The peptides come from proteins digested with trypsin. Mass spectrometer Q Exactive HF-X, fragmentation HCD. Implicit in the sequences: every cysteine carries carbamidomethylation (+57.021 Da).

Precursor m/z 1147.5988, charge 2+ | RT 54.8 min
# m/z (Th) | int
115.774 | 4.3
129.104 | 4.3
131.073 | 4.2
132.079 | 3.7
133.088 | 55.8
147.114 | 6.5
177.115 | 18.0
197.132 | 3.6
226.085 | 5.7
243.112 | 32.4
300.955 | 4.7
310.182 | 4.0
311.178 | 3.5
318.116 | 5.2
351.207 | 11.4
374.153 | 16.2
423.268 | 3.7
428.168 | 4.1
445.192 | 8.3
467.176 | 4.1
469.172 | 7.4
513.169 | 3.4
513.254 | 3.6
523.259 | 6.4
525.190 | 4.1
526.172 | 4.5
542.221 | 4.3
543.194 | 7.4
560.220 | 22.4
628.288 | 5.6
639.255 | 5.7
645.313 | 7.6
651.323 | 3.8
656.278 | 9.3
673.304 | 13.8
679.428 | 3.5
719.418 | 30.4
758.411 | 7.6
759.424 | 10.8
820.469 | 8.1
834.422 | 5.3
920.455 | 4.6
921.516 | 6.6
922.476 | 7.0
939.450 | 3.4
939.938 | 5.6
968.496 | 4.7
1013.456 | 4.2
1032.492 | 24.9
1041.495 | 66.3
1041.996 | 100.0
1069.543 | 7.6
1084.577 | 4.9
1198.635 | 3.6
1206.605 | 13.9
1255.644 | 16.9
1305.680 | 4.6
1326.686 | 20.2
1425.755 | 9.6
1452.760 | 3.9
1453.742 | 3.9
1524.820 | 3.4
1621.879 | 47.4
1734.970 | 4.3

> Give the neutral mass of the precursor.
Mass (neutral) 2293.183 Da, computed as (m/z − 1.00728) × 2.

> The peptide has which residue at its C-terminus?
Lysine, i.e. K.

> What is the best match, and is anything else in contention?
NQMADLPVVAGNYTTPAQLYK - 99%

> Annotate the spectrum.
1621.88  y15
243.11  b2
719.42  y6
560.22  b5
1326.69  y12
1255.64  y11
374.15  b3
673.30  b6
1425.76  y13
656.28  b6-NH3
445.19  b4
820.47  y7
645.31  a6
543.19  b5-NH3
921.52  y8
147.11  y1
226.09  b2-NH3
318.12  internal-MAD
1084.58  y9
968.50  b9
1734.97  y16
129.10  y1-H2O
428.17  b4-NH3
310.18  y2
423.27  y3
1198.64  y10
1524.82  y14

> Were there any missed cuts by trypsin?
No site was missed.

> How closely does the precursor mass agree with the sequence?
Expected m/z 1147.5779; deviation +18.2 ppm.